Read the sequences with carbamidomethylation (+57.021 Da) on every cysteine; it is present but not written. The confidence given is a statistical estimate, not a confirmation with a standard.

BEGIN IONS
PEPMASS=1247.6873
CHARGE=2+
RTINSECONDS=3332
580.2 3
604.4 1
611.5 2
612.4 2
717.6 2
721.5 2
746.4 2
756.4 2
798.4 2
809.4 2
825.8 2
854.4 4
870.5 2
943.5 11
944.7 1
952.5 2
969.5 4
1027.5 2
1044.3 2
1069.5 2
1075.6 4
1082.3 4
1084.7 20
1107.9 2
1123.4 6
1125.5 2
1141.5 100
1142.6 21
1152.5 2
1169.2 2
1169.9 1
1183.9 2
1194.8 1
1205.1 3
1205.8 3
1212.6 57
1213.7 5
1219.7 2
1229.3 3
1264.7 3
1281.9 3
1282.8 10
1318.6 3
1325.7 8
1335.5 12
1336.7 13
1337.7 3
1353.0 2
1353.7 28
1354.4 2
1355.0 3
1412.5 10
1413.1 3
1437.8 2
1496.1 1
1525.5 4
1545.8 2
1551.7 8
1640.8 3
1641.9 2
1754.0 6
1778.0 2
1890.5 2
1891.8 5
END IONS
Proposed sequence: LNVPFGILDLSLAPTPEIGDSVAR
Match confidence: 99%
Next best: none
Monoisotopic mass: 2493.3479 Da
Backbone bonds with an ion: 9 of 23
Measured neutral mass: 2493.360 Da
Fragment annotation:
854.4 → b8
943.5 → y9
944.7 → y9 13C
969.5 → b9
1082.3 → b10
1084.7 → y21++
1123.4 → y11-H2O
1141.5 → y11
1142.6 → y11 13C
1212.6 → y12
1213.7 → y12 13C
1264.7 → b12-H2O
1282.8 → b12
1325.7 → y13
1335.5 → b13-H2O
1336.7 → b13-NH3
1337.7 → b13-NH3 13C
1353.7 → b13
1412.5 → y14
1551.7 → b15
1640.8 → y16
1641.9 → y16 13C
1754.0 → y17

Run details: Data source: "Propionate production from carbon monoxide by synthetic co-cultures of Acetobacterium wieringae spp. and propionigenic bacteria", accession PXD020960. Species listed for the study: Acetobacterium wieringae and Anaerotignum neopropionicum DSM 3847. Sample conditions: strain: Acetobacterium wieringae strain JM + Anaerotignum neopropionicum DSM 3847; material: cell pellet; treatment: carbon monoxide with 20 mM acetate; medium: basal medium with 1 mM formate, 0.1 g/L yeast extract, 20 mM acetate, CO/N2/CO2 (50:30:20) headspace; time: day 4; extract: SDS lysate, in-gel trypsin digest; fraction: gel slice 2. The peptides result from digestion with trypsin. Note that the data were acquired on LTQ Orbitrap with CID fragmentation. MS2 resolution: low (0.5 m/z tolerance).